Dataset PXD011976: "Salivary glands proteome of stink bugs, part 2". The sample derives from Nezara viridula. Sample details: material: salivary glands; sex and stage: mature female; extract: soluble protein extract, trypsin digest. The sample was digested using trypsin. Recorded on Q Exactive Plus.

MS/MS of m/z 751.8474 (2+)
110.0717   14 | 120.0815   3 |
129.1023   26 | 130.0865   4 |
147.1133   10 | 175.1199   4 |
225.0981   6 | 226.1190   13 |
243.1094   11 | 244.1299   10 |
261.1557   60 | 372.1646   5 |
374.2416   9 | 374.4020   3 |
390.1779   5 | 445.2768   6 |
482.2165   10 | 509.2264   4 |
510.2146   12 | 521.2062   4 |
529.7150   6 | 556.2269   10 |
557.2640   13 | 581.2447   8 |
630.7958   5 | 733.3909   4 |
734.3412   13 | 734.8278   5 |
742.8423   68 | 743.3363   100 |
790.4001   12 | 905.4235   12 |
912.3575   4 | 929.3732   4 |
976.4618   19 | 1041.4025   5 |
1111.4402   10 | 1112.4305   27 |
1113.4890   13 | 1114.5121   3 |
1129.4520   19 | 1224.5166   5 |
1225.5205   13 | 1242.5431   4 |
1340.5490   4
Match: QNFHADSEEAINK [very strong]
Modified residues: none; Calculated mass: 1501.6797 Da; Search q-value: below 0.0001; Protein match: Ferritin/DPS domain-containing protein (NEZAVI_LOCUS1854, A0A9P0H0U3); Precursor neutral mass: 1501.680 Da; Order taken from the database: Q1-N2, S7-E8
Peak labels: 110.0717 = H immonium, 120.0815 = F immonium, 129.1023 = y1-H2O, 130.0865 = y1-NH3, 147.1133 = y1, 225.0981 = b2-H2O, 243.1094 = b2, 244.1299 = y2-NH3, 261.1557 = y2, 372.1646 = b3-H2O, 374.2416 = y3, 390.1779 = b3, 445.2768 = y4, 509.2264 = b4-H2O, 510.2146 = b4-NH3, 521.2062 = b9-NH3^2+, 529.7150 = b9^2+, 556.2269 = b10-H2O^2+, 557.2640 = y10^2+, 581.2447 = b5-NH3, 630.7958 = y11^2+, 742.8423 = precursor-H2O^2+, 743.3363 = precursor-NH3^2+, 790.4001 = y7, 905.4235 = y8, 912.3575 = b8-NH3, 929.3732 = b8, 976.4618 = y9, 1041.4025 = b9-NH3, 1111.4402 = b10-H2O, 1112.4305 = b10-NH3, 1129.4520 = b10, 1224.5166 = b11-H2O, 1225.5205 = b11-NH3, 1242.5431 = b11